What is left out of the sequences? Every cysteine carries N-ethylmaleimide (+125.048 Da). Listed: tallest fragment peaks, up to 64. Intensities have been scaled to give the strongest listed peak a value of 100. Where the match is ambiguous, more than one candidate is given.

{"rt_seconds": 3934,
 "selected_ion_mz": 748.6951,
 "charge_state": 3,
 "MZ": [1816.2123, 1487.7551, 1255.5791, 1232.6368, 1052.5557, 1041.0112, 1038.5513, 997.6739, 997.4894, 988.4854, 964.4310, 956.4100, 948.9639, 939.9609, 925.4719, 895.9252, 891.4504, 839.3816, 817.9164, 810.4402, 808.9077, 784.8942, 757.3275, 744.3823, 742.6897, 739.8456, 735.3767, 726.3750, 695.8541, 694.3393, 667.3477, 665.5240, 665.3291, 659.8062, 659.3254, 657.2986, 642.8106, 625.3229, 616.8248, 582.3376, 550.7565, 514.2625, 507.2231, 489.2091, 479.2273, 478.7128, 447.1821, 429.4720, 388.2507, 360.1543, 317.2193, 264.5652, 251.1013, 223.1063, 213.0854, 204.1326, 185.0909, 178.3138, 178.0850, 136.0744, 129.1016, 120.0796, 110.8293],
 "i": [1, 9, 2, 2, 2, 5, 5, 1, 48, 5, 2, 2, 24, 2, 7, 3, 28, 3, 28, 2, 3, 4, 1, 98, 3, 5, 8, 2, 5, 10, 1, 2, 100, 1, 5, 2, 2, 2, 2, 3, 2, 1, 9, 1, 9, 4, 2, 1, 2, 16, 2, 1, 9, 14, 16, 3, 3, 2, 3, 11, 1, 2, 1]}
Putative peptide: YSPDFFPGTGHIDEVGHALGK (0.99)
Modified residues: none
Matched intensity: 88%
Precursor neutral mass: 2243.063 Da
Residues whose order the peaks leave open: G10-H11, E14-V15, G16-H17, G20-K21
Fragment matches:
  665.3291 y19^3+
  744.3823 y15^2+
  997.4894 y19^2+
  891.4504 y17^2+
  817.9164 y16^2+
  948.9639 y18^2+
  213.0854 int. PD
  360.1543 int. PDF
  223.1063 a2
  136.0744 imm(Y)
  694.3393 y20^3+
  1487.7551 y15
  507.2231 int. PDFF
  251.1013 b2
  735.3767 y15-H2O^2+
  925.4719 y9
  695.8541 y14^2+
  1041.0112 y20^2+
  988.4854 y19-H2O^2+
  1038.5513 y10
  808.9077 y16-H2O^2+
  742.6897 precursor-H2O^3+
  185.0909 int. SP
  204.1326 y2
  582.3376 y6
  810.4402 y8
  388.2507 y4
  616.8248 y12^2+
  1232.6368 y12
  939.9609 y18-H2O^2+
  120.0796 imm(F)
  964.4310 b18^2+
  317.2193 y3
  757.3275 b6
  667.3477 y13^2+
  129.1016 y1-H2O

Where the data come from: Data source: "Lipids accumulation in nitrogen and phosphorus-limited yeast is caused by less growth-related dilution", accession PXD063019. The study covers Yarrowia lipolytica and Rhodotorula toruloides. Sample details: strain: IFO0880; material: cells; method: label-free data-dependent acquisition, Orbitrap Fusion Lumos. Cleavage enzyme: trypsin. The technique used to fragment the peptides was HCD.